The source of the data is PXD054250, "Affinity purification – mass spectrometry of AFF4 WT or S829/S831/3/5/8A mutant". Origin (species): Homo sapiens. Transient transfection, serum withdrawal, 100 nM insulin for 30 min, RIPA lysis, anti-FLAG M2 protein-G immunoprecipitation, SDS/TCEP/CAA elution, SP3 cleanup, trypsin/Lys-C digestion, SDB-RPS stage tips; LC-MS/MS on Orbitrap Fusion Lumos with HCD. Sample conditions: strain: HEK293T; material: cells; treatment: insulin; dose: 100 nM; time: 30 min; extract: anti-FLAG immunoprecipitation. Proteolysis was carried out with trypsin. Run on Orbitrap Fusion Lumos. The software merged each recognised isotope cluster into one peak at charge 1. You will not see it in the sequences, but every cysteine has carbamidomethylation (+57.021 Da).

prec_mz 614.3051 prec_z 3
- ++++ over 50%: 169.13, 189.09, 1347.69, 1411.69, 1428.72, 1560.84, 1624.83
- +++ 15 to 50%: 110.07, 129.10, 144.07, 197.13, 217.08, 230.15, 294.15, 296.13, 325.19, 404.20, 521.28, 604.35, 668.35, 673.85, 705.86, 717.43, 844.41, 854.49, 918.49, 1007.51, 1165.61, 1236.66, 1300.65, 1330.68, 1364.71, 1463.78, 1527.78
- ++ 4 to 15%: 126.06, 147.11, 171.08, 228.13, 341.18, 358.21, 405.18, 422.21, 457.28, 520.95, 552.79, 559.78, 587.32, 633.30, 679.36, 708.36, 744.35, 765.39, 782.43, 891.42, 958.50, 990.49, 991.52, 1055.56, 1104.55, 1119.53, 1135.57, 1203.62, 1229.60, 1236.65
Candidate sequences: {"DTPVQASSHHLFVQM[+15.9949]K": "99%"}
Mods: oxidation on M15
Cleavages seen: 12 of 15
Precursor neutral mass: 1839.893 Da
Residues the ladder does not order: D1-T2, H10-L11
Marked peaks:
- H immonium, 110.07
- y1-H2O, 129.10
- y1, 147.11
- int PV-CO, 169.13
- a2, 189.09
- int PV, 197.13
- b2, 217.08
- int VQ, 228.13
- y2-CH4SO, 230.15
- y2, 294.15
- b3-H2O, 296.13
- int PVQ, 325.19
- y3-CH4SO, 358.21
- y3-H2O, 404.20
- y3-NH3, 405.18
- y3, 422.21
- y4-CH4SO, 457.28
- y4, 521.28
- y5-CH4SO, 604.35
- y5, 668.35
- y12-H2O²⁺, 705.86
- y6-CH4SO, 717.43
- b14-H2O²⁺, 765.39
- y7-CH4SO, 854.49
- y7, 918.49
- y8, 1055.56
- y10-CH4SO, 1165.61
- y10, 1229.60
- y11-CH4SO, 1236.66
- y11, 1300.65
- y12-CH4SO, 1364.71
- y12-NH3, 1411.69
- y12, 1428.72
- y13-CH4SO, 1463.78
- y13, 1527.78
- y14-CH4SO, 1560.84
- y14, 1624.83